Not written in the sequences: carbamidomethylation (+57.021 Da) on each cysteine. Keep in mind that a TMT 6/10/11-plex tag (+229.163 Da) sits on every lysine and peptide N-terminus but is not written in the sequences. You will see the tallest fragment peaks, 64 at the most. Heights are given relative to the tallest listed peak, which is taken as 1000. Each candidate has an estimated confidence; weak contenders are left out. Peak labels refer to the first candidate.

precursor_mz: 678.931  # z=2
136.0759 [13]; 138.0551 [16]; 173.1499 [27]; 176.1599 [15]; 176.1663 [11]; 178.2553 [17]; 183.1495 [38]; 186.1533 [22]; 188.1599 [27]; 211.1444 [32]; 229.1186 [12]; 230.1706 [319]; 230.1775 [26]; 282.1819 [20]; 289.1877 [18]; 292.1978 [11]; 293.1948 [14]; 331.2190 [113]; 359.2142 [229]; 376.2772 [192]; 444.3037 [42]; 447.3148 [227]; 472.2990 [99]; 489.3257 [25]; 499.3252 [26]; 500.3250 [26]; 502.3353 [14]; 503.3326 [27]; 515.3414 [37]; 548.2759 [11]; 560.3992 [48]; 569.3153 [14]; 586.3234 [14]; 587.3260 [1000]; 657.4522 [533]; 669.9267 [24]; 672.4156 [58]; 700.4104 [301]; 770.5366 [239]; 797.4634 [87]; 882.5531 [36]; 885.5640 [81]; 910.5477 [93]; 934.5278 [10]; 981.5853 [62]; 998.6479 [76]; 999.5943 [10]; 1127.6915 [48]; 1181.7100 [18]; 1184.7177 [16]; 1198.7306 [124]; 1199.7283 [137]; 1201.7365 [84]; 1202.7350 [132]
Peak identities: 376.28 (y1), 447.31 (y2), 560.40 (y3), 657.45 (y4), 885.56 (y6), 998.65 (y7), 359.21 (b1), 472.30 (b2), 700.41 (b4), 797.46 (b5), 910.55 (b6), 981.59 (b7), 331.22 (a1), 444.30 (a2), 672.42 (a4), 882.55 (a6), 669.93 (precursor-H2O^2), 183.15 (internal PL-CO), 211.14 (internal PL), 229.12 (internal LD), 282.18 (internal PLA), 230.17 (tag ion)
Peptide call: ELLDPLAK
P(correct): 60%
Next best: ELDLLPAK (prob. 10%); something else (prob. 30%)
Observed mass: 1355.847 Da

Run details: The material is from Desulfitobacterium hafniense DCB-2. The peptides come from proteins digested with trypsin. Precursors were fragmented using HCD; instrument: Orbitrap Fusion Lumos.